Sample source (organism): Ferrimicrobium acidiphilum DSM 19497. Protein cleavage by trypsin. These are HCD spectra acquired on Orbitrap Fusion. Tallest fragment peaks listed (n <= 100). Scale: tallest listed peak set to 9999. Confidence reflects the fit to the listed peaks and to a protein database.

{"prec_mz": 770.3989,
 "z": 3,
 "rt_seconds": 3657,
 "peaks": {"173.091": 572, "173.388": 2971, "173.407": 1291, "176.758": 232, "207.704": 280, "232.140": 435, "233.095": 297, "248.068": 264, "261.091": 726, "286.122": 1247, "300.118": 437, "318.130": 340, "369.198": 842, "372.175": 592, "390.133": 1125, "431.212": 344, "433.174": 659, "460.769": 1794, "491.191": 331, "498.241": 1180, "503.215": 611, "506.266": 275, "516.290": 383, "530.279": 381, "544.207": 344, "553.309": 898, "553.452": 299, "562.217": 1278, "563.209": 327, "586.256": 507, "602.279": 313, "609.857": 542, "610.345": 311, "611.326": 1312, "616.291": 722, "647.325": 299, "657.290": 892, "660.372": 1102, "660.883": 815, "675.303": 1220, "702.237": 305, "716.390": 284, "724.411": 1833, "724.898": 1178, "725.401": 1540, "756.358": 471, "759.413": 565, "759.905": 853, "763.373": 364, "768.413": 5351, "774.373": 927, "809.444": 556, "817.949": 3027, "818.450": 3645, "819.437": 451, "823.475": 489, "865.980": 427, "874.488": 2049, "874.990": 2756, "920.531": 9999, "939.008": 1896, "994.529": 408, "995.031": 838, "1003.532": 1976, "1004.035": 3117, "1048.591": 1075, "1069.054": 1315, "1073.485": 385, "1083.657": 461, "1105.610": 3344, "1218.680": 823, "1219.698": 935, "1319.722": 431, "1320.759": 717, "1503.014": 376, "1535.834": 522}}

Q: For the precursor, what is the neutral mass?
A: Using (m/z − 1.00728) × 3, the mass is 2308.175 Da.

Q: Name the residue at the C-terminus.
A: The residue is arginine (R).

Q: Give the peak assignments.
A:
| m/z | ion |
|---|---|
| 232.140 | y_2 |
| 369.198 | y_3 |
| 498.241 | y_4 |
| 611.326 | y_5 |
| 724.411 | y_6 |
| 823.475 | y_7 |
| 920.531 | y_8 |
| 460.769 | y_8++ |
| 1048.591 | y_9 |
| 1105.610 | y_10 |
| 553.309 | y_10++ |
| 1218.680 | y_11 |
| 609.857 | y_11++ |
| 660.372 | y_12++ |
| 724.898 | y_13++ |
| 1535.834 | y_14 |
| 768.413 | y_14++ |
| 817.949 | y_15++ |
| 874.488 | y_16++ |
| 939.008 | y_17++ |
| 1003.532 | y_18++ |
| 1069.054 | y_19++ |
| 173.091 | b_2 |
| 433.174 | b_4 |
| 562.217 | b_5 |
| 675.303 | b_6 |
| 774.373 | b_7 |
| 516.290 | y_9-NH3++ |
| 716.390 | y_13-NH3++ |
| 759.413 | y_14-H2O++ |
| 759.905 | y_14-NH3++ |
| 809.444 | y_15-NH3++ |
| 865.980 | y_16-NH3++ |
| 994.529 | y_18-H2O++ |
| 995.031 | y_18-NH3++ |
| 286.122 | b_3-H2O |
| 544.207 | b_5-H2O |
| 657.290 | b_6-H2O |
| 756.358 | b_7-H2O |
| 1073.485 | b_10-H2O |
| 233.095 | internal-TM |
| 261.091 | internal-ME |
| 300.118 | internal-SET-H2O |
| 318.130 | internal-SET |
| 372.175 | internal-EEL |
| 390.133 | internal-MEE |
| 431.212 | internal-SETL |
| 503.215 | internal-MEEL |
| 725.401 | y_13++ isotope |
| 818.450 | y_15++ isotope |
| 874.990 | y_16++ isotope |
| 1004.035 | y_18++ isotope |

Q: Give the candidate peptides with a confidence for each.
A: ATMEELVSETLGQPVLLEHGR
Reliability: very high

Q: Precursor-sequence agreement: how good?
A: The expected m/z is 770.3984, making the error +0.7 ppm.

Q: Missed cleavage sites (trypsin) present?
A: No.